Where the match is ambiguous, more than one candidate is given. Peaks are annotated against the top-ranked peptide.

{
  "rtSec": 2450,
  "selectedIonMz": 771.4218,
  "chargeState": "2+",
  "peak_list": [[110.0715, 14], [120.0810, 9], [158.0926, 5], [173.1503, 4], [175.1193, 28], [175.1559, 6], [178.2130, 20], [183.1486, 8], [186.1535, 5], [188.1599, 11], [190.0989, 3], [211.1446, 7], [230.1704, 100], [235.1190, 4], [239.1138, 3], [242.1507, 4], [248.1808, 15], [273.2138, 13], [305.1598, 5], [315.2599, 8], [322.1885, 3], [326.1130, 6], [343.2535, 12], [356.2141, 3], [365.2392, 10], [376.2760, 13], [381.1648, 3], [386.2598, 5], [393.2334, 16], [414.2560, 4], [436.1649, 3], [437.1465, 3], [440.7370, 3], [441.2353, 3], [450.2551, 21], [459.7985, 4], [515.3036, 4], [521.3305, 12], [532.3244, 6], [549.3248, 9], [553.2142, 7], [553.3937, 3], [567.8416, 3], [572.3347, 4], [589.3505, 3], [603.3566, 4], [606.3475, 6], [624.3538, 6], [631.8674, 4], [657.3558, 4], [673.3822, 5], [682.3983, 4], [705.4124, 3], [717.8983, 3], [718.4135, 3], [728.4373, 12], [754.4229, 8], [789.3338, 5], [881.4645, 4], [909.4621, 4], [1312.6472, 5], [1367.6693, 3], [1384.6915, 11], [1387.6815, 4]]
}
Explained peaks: 110.07 (immonium H); 158.09 (y1-NH3+); 175.12 (y1+); 230.17 (cleaved tag); 315.26 (a1+); 326.11 (y2+); 343.25 (b1+); 436.16 (y3-H2O+); 437.15 (y3-NH3+); 553.39 (b3+); 789.33 (y6+)
Peptide matches:
- [TMT6plex]-LPLVTPHTQC[Trioxidation]R (confidence 45%)
Measured neutral mass: 1540.829 Da

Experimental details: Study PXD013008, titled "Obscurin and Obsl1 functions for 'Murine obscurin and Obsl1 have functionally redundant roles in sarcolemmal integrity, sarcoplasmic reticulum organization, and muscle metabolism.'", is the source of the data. Source species: Mus musculus. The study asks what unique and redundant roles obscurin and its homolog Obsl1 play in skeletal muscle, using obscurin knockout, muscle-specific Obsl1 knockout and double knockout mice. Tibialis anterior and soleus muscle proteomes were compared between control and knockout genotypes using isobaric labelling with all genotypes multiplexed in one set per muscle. Conditions of this sample: run type: fraction series; material: soleus muscle. The peptides come from proteins digested with trypsin. For these measurements the instrument was LTQ Orbitrap Elite and fragmentation was done by HCD.